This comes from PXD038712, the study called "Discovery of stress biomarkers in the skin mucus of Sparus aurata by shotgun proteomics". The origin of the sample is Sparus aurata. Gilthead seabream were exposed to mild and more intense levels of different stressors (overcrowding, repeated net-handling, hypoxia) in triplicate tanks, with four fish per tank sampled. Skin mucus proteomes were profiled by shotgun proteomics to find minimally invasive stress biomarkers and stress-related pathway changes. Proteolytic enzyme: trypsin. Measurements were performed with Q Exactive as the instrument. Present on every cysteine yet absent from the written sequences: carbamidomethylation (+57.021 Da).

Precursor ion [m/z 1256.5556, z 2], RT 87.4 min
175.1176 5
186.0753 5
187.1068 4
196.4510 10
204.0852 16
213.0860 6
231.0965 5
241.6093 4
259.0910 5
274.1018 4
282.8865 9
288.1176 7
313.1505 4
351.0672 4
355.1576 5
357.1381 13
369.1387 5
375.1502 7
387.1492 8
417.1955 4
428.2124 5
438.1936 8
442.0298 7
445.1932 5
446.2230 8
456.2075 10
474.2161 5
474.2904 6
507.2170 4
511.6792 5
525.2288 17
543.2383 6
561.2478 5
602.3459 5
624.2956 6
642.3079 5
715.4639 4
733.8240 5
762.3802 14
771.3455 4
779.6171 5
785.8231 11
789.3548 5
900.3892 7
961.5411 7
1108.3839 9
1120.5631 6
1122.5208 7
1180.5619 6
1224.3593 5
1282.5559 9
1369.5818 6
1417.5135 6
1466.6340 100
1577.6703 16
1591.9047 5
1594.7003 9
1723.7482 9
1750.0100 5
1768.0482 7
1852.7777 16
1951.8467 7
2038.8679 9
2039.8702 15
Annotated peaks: 474.29 (y4), 602.35 (y5), 762.38 (y6), 1122.52 (y9), 1282.56 (y10), 1369.58 (y11), 1466.63 (y12), 733.82 (y12(2+)), 1594.70 (y13), 1723.75 (y14), 1852.78 (y15), 1951.85 (y16), 2038.87 (y17), 231.10 (b2), 288.12 (b3), 375.15 (b4), 474.22 (b5), 561.25 (b6), 789.35 (b8), 1577.67 (y13-NH3), 213.09 (b2-H2O), 357.14 (b4-H2O), 456.21 (b5-H2O), 543.24 (b6-H2O), 642.31 (b7-H2O), 771.35 (b8-H2O), 900.39 (b9-H2O), 446.22 (a5), 187.11 (int SV), 259.09 (int EE), 274.10 (int EGS), 313.15 (int QPS), 355.16 (int EQP), 369.14 (int EEQ-H2O), 387.15 (int EEQ), 445.19 (int SVEE), 2039.87 (y17 13C)
Hits:
1. TEGSVSVEEQPSCCSLCQDVLK (almost certain)
Calculated monoisotopic mass: 2511.0927 Da
Share of listed intensity explained: 67%
Bond coverage: 15 of 21
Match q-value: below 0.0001
Measured neutral mass: 2511.097 Da